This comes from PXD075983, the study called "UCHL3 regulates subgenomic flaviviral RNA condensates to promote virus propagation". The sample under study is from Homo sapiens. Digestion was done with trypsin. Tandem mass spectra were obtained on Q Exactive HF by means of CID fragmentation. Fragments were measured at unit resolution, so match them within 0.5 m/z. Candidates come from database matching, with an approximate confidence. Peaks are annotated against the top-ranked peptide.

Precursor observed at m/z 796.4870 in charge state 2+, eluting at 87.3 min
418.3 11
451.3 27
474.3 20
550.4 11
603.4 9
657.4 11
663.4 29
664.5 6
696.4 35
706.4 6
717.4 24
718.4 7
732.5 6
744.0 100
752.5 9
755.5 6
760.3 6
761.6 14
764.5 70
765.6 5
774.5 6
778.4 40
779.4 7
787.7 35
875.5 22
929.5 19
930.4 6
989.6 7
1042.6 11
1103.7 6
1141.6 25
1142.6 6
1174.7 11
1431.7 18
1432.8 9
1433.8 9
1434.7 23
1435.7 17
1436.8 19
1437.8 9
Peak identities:
  418.3 b1
  451.3 y1
  550.4 y2
  603.4 b3
  663.4 y3
  664.5 y3 iso1
  717.4 b4
  718.4 b4 iso1
  760.3 y4-H2O
  778.4 y4
  779.4 y4 iso1
  787.7 prec-H2O++
  875.5 y5
  929.5 b6
  930.4 b6 iso1
  989.6 y6
  1042.6 b7
  1103.7 y7
  1141.6 b8
  1142.6 b8 iso1
  1174.7 y8
Ranked matches:
1. [TMTpro]-LANNPDIVK[TMTpro]	firm
Precursor mass error: +0.3 ppm | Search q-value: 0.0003 | Order not shown by the fragments: none